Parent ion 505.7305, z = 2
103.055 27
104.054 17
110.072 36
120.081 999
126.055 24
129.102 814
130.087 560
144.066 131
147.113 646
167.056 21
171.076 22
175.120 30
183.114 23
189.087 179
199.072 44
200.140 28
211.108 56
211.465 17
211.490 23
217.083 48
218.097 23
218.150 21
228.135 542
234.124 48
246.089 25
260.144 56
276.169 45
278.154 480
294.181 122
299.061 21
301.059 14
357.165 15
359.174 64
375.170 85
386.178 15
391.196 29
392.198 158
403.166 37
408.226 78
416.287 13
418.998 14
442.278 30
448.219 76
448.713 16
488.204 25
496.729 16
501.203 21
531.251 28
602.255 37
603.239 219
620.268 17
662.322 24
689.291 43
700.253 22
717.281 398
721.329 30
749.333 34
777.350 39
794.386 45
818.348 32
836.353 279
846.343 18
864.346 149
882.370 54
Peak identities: y1 at 147.113, y2 at 294.181, y3 at 408.226, y6 at 794.386, y7^2 at 448.219, b2 at 217.083, b5 at 603.239, b6 at 717.281, b7 at 864.346, y1-H2O at 129.102, y1-NH3 at 130.087, y2-H2O at 276.169, y3-NH3 at 391.196, y5-NH3 at 662.322, y6-NH3 at 777.350, b2-H2O at 199.072, b6-NH3 at 700.253, b7-H2O at 846.343, a2 at 189.087, a6 at 689.291, a7 at 836.353, precursor-H2O^2 at 496.729, int. RDN at 386.178, int. DRDN at 501.203, immonium F at 120.081
Matches: {"DTDRDNFK": 0.99}
Molecular formula: C41H63N13O17; Error: -0.0 ppm; Cleavages seen: 5 of 7; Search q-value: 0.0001; Order not fixed by the main ion series: D3-D5

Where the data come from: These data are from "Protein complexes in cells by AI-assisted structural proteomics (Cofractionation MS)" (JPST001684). Sample from Bacillus subtilis subsp. subtilis str. 168. Sample conditions: strain: 168. The proteins underwent trypsin digestion. The data come from Q Exactive.